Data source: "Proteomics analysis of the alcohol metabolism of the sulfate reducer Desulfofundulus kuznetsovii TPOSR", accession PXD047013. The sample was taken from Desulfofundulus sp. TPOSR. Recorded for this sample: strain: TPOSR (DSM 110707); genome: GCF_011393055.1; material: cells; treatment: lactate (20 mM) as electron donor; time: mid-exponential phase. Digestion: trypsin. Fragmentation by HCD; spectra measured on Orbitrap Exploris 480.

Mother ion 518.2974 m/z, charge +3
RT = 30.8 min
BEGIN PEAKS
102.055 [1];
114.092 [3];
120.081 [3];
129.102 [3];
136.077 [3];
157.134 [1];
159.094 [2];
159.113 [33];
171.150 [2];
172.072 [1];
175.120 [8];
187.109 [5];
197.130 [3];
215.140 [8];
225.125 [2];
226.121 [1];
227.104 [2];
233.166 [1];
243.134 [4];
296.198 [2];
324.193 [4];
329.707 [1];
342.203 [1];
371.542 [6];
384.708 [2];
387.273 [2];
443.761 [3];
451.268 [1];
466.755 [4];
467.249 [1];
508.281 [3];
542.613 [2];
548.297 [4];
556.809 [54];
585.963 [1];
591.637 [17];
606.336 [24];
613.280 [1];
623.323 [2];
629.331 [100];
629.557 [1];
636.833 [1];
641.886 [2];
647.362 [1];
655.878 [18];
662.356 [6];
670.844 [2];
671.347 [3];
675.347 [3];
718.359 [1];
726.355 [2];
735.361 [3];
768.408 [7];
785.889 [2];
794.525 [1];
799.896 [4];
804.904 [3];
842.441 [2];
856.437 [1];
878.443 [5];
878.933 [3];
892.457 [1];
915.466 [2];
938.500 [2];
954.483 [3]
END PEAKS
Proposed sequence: ELVVPEVERDLVR
Certainty: 99%
Mods: none
Theoretical neutral mass: 1551.8621 Da
Precursor error: +5.3 ppm
Intensity explained: 35%
Bonds covered: 8 of 12
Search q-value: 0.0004
Order not shown by the fragments: E1-L2, V7-E8, R9-D10, L11-V12
Ion assignments: 175.120 y1; 387.273 y3; 329.707 y5(2+); 443.761 y7(2+); 508.281 y8(2+); 556.809 y9(2+); 606.336 y10(2+); 655.878 y11(2+); 243.134 b2; 342.203 b3; 548.297 y9-17(2+); 647.362 y11-17(2+); 225.125 b2-18; 324.193 b3-18; 102.055 a1; 215.140 a2; 296.198 internal VVP